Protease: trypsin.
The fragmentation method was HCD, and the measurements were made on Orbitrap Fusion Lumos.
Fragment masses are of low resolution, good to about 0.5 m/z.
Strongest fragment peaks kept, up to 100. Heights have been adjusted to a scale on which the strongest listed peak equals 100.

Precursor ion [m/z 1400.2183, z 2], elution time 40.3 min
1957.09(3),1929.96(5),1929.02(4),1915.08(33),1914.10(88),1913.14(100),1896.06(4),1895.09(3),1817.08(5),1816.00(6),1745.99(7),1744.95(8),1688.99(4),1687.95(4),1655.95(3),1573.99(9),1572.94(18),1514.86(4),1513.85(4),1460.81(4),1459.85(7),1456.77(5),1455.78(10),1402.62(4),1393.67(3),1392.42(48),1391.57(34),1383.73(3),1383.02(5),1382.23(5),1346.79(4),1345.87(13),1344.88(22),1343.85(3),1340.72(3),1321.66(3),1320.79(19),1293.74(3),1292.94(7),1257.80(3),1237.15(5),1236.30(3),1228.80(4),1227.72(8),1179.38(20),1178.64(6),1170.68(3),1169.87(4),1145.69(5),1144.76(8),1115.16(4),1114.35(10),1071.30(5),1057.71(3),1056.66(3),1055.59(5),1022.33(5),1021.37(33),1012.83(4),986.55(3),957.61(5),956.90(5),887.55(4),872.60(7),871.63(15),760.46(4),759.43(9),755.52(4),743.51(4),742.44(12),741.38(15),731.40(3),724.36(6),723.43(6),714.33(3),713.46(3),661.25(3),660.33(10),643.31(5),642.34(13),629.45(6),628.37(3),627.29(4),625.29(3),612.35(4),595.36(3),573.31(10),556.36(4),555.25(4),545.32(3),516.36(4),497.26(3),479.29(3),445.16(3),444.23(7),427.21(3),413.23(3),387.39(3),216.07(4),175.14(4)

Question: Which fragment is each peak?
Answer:
| m/z | ion |
|---|---|
| 175.14 | y1 |
| 387.39 | y3 |
| 516.36 | y4 |
| 629.45 | y5 |
| 871.63 | y7 |
| 986.55 | y8 |
| 1057.71 | y9 |
| 1144.76 | y10 |
| 1257.80 | y11 |
| 1344.88 | y12 |
| 1459.85 | y13 |
| 1572.94 | y14 |
| 1687.95 | y15 |
| 1744.95 | y16 |
| 1816.00 | y17 |
| 1913.14 | y18 |
| 1021.37 | y19^2+ |
| 1114.35 | y21^2+ |
| 1236.30 | y23^2+ |
| 1292.94 | y24^2+ |
| 216.07 | b2 |
| 444.23 | b4 |
| 573.31 | b5 |
| 660.33 | b6 |
| 759.43 | b7 |
| 887.55 | b8 |
| 1055.59 | b10 |
| 1227.72 | b12 |
| 1340.72 | b13 |
| 1455.78 | b14 |
| 1655.95 | b16 |
| 1929.02 | b19 |
| 612.35 | y5-NH3 |
| 1895.09 | y18-H2O |
| 1896.06 | y18-NH3 |
| 427.21 | b4-NH3 |
| 555.25 | b5-H2O |
| 556.36 | b5-NH3 |
| 642.34 | b6-H2O |
| 741.38 | b7-H2O |
| 545.32 | a5 |
| 731.40 | a7 |
| 1391.57 | precursor-H2O^2+ |
| 445.16 | b4 iso1 |
| 661.25 | b6 iso1 |
| 760.46 | b7 iso1 |
| 872.60 | y7 iso1 |
| 1056.66 | b10 iso1 |
| 1145.69 | y10 iso1 |
| 1228.80 | b12 iso1 |
| 1345.87 | y12 iso1 |
| 1456.77 | b14 iso1 |
| 1460.81 | y13 iso1 |
| 1573.99 | y14 iso1 |
| 1688.99 | y15 iso1 |
| 1745.99 | y16 iso1 |
| 1817.08 | y17 iso1 |
| 1914.10 | y18 iso1 |
| 1929.96 | b19 iso1 |

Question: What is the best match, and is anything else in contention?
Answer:
  NTLDESVKPAGDIDSLSADEIIEIVR | 99%

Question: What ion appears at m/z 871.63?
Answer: The peak at m/z 871.63 belongs to y7, i.e. the last 7 residues (EIIEIVR), charge 1+.

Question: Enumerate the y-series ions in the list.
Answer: y1, y3, y4, y5, y7, y8, y9, y10, y11, y12, y13, y14, y15, y16, y17, y18, y19, y21, y23 and y24.

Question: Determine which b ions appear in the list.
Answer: b2, b4, b5, b6, b7, b8, b10, b12, b13, b14, b16 and b19.

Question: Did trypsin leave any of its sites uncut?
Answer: None were missed.